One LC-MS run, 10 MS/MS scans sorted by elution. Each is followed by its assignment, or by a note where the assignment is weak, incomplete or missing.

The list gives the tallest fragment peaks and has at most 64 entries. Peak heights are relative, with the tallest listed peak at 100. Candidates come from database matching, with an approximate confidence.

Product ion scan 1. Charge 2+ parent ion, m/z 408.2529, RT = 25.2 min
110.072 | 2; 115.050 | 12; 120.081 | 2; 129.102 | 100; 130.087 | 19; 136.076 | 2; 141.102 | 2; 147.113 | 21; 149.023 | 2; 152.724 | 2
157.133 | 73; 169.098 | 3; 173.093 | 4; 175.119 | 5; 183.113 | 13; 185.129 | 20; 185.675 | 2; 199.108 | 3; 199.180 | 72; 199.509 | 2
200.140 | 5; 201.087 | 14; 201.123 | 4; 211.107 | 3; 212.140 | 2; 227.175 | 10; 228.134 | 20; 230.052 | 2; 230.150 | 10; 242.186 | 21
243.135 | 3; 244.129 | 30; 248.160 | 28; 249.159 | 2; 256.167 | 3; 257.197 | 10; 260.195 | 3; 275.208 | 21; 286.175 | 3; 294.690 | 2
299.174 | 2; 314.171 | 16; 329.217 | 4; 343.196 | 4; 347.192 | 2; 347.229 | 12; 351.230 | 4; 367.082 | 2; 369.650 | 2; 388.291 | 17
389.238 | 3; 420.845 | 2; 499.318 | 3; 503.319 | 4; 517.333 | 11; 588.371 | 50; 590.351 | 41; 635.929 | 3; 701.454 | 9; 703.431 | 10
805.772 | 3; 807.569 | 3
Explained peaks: 147.11 [y1] | 275.21 [y2] | 388.29 [y3] | 517.33 [y4] | 588.37 [y5] | 294.69 [y5 2+] | 701.45 [y6] | 351.23 [y6 2+] | 115.05 [b1] | 228.13 [b2] | 299.17 [b3] | 129.10 [y1-H2O] | 130.09 [y1-NH3] | 257.20 [y2-H2O] | 499.32 [y4-H2O] | 286.18 [y5-NH3 2+] | 200.14 [a2] | 314.17 [internal IAE]
Interpretation: [Carbamyl]-AIAEIKK (confidence 85%)
PTMs: carbamylation on the N-terminus; Calculated mass: 814.4913 Da; Cleavages seen: 6 of 6

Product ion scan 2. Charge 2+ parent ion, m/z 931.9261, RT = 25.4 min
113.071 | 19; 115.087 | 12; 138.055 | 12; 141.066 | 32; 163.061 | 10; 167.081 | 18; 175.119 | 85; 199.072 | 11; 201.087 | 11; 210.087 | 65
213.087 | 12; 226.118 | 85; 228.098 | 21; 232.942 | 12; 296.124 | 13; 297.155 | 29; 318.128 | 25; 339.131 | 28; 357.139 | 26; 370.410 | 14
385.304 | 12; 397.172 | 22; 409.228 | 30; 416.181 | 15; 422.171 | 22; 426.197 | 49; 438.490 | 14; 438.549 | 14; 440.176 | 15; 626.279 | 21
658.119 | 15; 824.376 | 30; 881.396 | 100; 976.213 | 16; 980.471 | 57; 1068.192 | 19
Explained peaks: 175.12 [y1] | 409.23 [y3] | 626.28 [y5] | 824.38 [y7] | 881.40 [y8] | 980.47 [y9] | 141.07 [b1] | 228.10 [b2] | 357.14 [b3] | 210.09 [b2-H2O] | 339.13 [b3-H2O] | 440.18 [b4-H2O] | 113.07 [a1] | 201.09 [internal AE] | 226.12 [internal PQ] | 297.16 [internal PQA] | 318.13 [internal SET] | 426.20 [internal PQAE]
Interpretation: [Carbamyl]-PSETPQAEVGPTGC[Carbamidomethyl]PHR (confidence 85%)
PTMs: carbamylation on the N-terminus and carbamidomethylation on C14; Calculated mass: 1861.8377 Da; Cleavages seen: 9 of 16; From protein: Cystathionine beta-synthase (CBS, P35520); Position in protein: 2-18

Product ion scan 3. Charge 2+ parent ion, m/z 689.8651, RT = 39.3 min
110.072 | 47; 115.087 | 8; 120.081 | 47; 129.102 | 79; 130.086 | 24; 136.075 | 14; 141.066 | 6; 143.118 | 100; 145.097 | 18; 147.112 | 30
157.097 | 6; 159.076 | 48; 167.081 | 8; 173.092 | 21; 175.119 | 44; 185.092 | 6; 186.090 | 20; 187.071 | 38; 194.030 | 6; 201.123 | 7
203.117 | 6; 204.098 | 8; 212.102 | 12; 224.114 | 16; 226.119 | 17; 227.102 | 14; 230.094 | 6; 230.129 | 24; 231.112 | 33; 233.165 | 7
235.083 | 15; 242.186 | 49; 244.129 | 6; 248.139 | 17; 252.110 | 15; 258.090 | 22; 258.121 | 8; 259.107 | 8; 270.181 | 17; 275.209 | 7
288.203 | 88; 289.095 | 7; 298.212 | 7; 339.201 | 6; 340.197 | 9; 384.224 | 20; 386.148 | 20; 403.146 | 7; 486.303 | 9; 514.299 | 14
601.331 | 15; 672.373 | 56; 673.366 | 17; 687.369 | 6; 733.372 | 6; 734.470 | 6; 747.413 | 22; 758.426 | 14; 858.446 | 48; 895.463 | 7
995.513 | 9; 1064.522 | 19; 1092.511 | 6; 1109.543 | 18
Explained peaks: 175.12 [y1] | 288.20 [y2] | 514.30 [y4] | 601.33 [y5] | 672.37 [y6] | 858.45 [y7] | 995.51 [y8] | 1109.54 [y9] | 270.18 [b2] | 384.22 [b3] | 143.12 [a1] | 242.19 [a2] | 141.07 [internal AS-H2O] | 157.10 [internal SP-CO] | 159.08 [internal AS] | 167.08 [internal SP-H2O] | 185.09 [internal SP] | 224.11 [internal NH-CO] | 227.10 [internal PE] | 230.13 [internal WA-CO] | 252.11 [internal NH] | 258.12 [internal WA] | 110.07 [imm(H)]
Interpretation: [Carbamidomethyl]-IVNHWASPELR (confidence 70%)

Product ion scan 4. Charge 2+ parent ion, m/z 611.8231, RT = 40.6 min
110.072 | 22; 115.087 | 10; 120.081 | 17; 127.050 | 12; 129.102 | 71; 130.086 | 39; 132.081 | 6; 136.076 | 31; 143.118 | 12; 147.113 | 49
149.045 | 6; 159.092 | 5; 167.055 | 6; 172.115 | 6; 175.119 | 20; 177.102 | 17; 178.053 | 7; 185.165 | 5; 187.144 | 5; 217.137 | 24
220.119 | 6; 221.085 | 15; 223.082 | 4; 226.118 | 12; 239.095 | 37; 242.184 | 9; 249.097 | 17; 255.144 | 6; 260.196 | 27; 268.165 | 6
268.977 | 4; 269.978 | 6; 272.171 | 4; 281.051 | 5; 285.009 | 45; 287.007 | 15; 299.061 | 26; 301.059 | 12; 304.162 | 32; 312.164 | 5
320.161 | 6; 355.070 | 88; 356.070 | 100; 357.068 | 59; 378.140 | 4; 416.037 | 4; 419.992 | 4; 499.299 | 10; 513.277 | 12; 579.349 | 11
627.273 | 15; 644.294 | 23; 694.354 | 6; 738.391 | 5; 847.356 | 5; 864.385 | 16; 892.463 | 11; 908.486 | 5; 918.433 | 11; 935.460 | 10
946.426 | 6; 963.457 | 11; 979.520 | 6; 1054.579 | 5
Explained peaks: 147.11 [y1] | 260.20 [y2] | 579.35 [y5] | 644.29 [b5] | 864.39 [b7] | 963.46 [b8] | 129.10 [y1-H2O] | 130.09 [y1-NH3] | 242.18 [y2-H2O] | 627.27 [b5-NH3] | 847.36 [b7-NH3] | 946.43 [b8-NH3] | 935.46 [a8] | 320.16 [internal YGV] | 136.08 [imm(Y)]
Interpretation: [Carbamyl]-RLSEDYGVLK (confidence 35%)

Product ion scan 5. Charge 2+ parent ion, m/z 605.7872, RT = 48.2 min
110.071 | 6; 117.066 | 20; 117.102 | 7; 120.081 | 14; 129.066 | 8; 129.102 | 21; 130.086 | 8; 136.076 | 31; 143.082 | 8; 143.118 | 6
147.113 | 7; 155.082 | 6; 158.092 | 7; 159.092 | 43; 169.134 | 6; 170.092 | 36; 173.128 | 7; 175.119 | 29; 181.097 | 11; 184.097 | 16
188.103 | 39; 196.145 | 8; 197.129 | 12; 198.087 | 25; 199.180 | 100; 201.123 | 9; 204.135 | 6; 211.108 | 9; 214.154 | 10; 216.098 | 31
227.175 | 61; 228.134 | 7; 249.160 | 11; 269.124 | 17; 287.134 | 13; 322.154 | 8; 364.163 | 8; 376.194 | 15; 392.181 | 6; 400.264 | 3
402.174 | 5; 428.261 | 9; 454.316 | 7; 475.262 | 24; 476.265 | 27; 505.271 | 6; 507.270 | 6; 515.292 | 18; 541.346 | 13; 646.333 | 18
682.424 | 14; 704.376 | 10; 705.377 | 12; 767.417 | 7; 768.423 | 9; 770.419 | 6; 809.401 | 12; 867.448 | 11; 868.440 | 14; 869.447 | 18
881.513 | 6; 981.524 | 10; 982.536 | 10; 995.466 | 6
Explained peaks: 175.12 [y1] | 515.29 [y5] | 646.33 [y6] | 809.40 [y7] | 995.47 [y8] | 216.10 [b2] | 402.17 [b3] | 158.09 [y1-NH3] | 198.09 [b2-H2O] | 117.07 [a1] | 188.10 [a2] | 136.08 [imm(Y)] | 159.09 [imm(W)]
Interpretation: [Carbamidomethyl]-SAWYMGPVSR (confidence 70%)

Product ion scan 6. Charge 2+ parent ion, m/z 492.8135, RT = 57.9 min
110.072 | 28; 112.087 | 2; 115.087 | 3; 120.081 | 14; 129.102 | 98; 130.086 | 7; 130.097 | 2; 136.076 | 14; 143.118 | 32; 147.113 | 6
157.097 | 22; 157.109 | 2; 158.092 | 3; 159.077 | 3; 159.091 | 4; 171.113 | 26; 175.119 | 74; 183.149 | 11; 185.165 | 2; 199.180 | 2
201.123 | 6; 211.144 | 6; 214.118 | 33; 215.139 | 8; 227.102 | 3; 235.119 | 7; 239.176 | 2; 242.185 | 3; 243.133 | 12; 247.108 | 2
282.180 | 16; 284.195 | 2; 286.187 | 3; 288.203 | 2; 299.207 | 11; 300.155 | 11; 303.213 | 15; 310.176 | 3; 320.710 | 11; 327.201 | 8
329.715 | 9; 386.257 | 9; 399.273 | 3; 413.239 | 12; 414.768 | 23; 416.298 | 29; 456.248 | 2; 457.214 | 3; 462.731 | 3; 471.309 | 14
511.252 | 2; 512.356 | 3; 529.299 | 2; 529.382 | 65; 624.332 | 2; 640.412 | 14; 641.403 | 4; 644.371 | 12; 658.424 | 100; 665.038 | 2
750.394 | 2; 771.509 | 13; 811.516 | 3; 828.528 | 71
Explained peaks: 175.12 [y1] | 303.21 [y2] | 416.30 [y3] | 529.38 [y4] | 658.42 [y5] | 329.72 [y5 2+] | 771.51 [y6] | 386.26 [y6 2+] | 828.53 [y7] | 414.77 [y7 2+] | 157.10 [b1] | 214.12 [b2] | 327.20 [b3] | 456.25 [b4] | 157.11 [y1-H2O] | 158.09 [y1-NH3] | 286.19 [y2-NH3] | 399.27 [y3-NH3] | 512.36 [y4-NH3] | 640.41 [y5-H2O] | 641.40 [y5-NH3] | 320.71 [y5-H2O 2+] | 129.10 [a1] | 299.21 [a3] | 143.12 [internal GI-CO] | 171.11 [internal GI] | 215.14 [internal IE-CO] | 242.19 [internal IK] | 243.13 [internal IE] | 300.16 [internal GIE] | 413.24 [internal GIEI] | 112.09 [imm(R-NH3)]
Interpretation: [Carbamyl]-IGIEIIKR (confidence 90%)
PTMs: carbamylation on the N-terminus; Calculated mass: 983.6128 Da; Cleavages seen: 7 of 7; From protein: 60 kDa heat shock protein, mitochondrial (HSPD1, P10809); Position in protein: 463-470

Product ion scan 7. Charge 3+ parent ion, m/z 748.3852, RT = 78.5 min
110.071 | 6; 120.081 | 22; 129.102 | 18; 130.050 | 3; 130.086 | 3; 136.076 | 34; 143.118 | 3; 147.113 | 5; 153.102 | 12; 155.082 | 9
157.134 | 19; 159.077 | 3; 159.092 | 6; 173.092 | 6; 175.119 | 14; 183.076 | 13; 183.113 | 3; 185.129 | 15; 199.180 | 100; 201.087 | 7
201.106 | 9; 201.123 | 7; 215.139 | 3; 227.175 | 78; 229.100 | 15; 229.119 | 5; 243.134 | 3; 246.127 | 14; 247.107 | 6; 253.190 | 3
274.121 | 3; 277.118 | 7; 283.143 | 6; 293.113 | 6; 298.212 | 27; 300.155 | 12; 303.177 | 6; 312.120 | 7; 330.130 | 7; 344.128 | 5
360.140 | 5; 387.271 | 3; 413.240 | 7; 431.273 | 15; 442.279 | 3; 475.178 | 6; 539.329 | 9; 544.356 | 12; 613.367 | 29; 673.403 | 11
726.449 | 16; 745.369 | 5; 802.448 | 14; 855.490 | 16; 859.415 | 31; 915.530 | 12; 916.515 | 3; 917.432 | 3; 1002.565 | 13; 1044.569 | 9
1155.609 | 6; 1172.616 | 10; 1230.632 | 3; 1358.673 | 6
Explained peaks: 147.11 [y1] | 431.27 [y3] | 544.36 [y4] | 673.40 [y5] | 802.45 [y6] | 915.53 [y7] | 1044.57 [y8] | 1172.62 [y9] | 745.37 [y11 2+] | 859.42 [y13 2+] | 227.18 [b2] | 298.21 [b3] | 129.10 [y1-H2O] | 130.09 [y1-NH3] | 1155.61 [y9-NH3] | 199.18 [a2] | 157.13 [internal LA-CO] | 185.13 [internal LA] | 201.11 [internal PM-CO] | 201.12 [internal LD-CO] | 215.14 [internal EI-CO] | 229.10 [internal PM] | 229.12 [internal LD] | 243.13 [internal EI] | 300.16 [internal ALD] | 344.13 [internal DPM] | 360.14 [internal PMM] | 413.24 [internal LALD]
Interpretation: LLALDPMME[Carbamidomethyl]QEIEEIRQK (confidence 55%) / LLALDPMM[Carbamidomethyl]EQEIEEIRQK (confidence 20%)

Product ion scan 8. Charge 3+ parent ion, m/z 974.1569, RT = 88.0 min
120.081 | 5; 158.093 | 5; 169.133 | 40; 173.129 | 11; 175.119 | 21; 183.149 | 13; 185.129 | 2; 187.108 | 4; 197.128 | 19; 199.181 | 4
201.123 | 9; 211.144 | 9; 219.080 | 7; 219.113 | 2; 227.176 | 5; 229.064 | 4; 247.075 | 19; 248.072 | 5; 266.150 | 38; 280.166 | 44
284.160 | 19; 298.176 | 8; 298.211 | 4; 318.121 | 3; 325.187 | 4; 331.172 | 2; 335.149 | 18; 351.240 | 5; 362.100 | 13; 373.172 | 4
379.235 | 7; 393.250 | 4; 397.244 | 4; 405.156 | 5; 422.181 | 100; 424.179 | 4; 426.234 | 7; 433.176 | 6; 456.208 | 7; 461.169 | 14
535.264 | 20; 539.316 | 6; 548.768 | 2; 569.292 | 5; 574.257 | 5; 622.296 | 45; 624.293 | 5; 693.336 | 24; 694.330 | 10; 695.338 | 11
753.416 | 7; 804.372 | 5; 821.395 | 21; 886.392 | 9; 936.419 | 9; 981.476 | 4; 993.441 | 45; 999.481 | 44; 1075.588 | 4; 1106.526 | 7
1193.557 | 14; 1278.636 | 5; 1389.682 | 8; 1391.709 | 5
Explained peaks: no ion series assigned
Interpretation: unidentified

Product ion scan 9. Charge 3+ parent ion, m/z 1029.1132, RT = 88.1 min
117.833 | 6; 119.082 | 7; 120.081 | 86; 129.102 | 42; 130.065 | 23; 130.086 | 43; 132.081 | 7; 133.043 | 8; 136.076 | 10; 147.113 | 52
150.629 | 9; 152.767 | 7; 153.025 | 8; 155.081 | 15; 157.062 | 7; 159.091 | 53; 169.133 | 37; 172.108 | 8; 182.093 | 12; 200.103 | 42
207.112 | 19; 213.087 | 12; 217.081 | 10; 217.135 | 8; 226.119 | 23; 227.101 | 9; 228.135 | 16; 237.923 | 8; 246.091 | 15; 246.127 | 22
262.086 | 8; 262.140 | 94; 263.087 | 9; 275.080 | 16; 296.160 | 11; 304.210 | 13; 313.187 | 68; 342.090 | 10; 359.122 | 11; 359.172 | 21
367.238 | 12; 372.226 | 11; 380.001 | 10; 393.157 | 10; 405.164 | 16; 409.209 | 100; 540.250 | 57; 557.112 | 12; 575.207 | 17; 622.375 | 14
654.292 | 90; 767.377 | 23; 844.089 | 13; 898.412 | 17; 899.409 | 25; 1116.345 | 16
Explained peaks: 147.11 [y1] | 262.14 [y2] | 409.21 [y3] | 540.25 [y4] | 654.29 [y5] | 767.38 [y6] | 898.41 [y7] | 200.10 [b2] | 313.19 [b3] | 129.10 [y1-H2O] | 130.09 [y1-NH3] | 182.09 [b2-H2O] | 296.16 [b3-NH3] | 172.11 [a2] | 228.14 [internal IN] | 246.09 [internal NM] | 262.09 [internal TC[Carbamidomethyl]] | 275.08 [internal NC[Carbamidomethyl]] | 359.12 [internal NDE] | 359.17 [internal MIN] | 393.16 [internal NMF] | 575.21 [internal NC[Carbamidomethyl]NW] | 120.08 [imm(F)] | 133.04 [imm(C(cam))] | 159.09 [imm(W)] | 899.41 [y7 iso1]
Interpretation: QALVNC[Carbamidomethyl]NWSSFNDETC[Carbamidomethyl]LM[Oxidation]MINMFDK at M+1 (confidence 80%)

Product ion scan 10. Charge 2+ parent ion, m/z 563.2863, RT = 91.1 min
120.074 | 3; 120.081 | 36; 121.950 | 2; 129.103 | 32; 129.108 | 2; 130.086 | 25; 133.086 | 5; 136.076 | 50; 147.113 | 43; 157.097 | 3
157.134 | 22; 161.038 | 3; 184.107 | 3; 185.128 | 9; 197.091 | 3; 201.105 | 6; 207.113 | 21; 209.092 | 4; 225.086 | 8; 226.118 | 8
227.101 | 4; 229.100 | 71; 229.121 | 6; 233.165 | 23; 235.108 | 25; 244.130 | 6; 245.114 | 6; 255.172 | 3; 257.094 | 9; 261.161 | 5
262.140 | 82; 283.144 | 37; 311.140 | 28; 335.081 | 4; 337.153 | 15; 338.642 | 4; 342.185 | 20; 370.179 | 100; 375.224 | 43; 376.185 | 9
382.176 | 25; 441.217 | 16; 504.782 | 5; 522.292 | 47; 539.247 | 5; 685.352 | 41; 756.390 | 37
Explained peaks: 147.11 [y1] | 262.14 [y2] | 375.22 [y3] | 522.29 [y4] | 685.35 [y5] | 756.39 [y6] | 257.09 [b2] | 370.18 [b3] | 441.22 [b4] | 129.10 [y1-H2O] | 130.09 [y1-NH3] | 244.13 [y2-H2O] | 245.11 [y2-NH3] | 229.10 [a2] | 342.19 [a3] | 157.13 [internal LA-CO] | 185.13 [internal LA] | 207.11 [internal AY-CO] | 233.17 [internal FL-CO] | 235.11 [internal AY] | 261.16 [internal FL] | 283.14 [internal YF-CO] | 311.14 [internal YF] | 376.19 [internal FLD] | 382.18 [internal AYF] | 539.25 [internal YFLD] | 120.08 [imm(F)] | 136.08 [imm(Y)]
Interpretation: C[Pyro-carbamidomethyl]LLAYFLDK (confidence 75%)

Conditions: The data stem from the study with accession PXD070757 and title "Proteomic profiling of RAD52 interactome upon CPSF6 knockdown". This one is from Homo sapiens. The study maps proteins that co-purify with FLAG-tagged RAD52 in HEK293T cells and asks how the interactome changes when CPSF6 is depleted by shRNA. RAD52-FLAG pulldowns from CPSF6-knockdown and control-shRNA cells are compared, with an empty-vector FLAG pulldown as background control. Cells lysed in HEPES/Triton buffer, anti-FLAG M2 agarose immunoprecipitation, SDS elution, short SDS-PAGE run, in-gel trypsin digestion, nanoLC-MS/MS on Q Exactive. Sample details: strain: HEK293T; material: cells; genotype: control shRNA; extract: anti-FLAG immunoprecipitation. Cleavage enzyme: trypsin. These are HCD spectra acquired on Q Exactive.